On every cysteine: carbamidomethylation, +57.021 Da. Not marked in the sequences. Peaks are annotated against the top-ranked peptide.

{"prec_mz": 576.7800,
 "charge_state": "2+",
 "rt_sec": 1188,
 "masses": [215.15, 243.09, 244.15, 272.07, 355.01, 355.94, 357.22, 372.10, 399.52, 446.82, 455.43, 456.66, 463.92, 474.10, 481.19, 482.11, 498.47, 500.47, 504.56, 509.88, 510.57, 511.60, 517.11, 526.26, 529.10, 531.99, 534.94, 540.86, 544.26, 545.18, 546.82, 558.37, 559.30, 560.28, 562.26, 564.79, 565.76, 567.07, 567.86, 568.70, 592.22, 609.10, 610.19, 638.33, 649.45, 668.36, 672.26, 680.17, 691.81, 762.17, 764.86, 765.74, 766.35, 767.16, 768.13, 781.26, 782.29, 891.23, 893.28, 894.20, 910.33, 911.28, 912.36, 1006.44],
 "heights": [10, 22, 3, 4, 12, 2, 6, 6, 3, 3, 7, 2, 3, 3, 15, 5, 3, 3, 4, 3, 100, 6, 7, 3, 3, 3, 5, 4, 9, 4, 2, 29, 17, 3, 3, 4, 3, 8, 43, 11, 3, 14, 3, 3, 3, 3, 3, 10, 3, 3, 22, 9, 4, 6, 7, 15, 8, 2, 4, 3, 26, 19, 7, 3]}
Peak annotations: y4 at 481.19, y5 at 609.10, y6 at 680.17, y7 at 781.26, y8 at 910.33, b2 at 243.09, b3 at 372.10, b5 at 544.26, b6 at 672.26, b9 at 1006.44, y5-NH3 at 592.22, y8-NH3 at 893.28, b5-H2O at 526.26, a2 at 215.15, prec-H2O^2 at 567.86, y4+i at 482.11, b5+i at 545.18, y5+i at 610.19, y7+i at 782.29, y8-NH3+i at 894.20, y8+i at 911.28
Peptide call: IEETAQGNYK (confident, 99%)
Modified residues: none
Precursor error: -0.4 ppm
Explained intensity: 40%
Observed mass: 1151.545 Da

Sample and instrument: Cleaved with trypsin. Ion dissociation was performed by CID. Fragment m/z values are accurate only to about 0.5.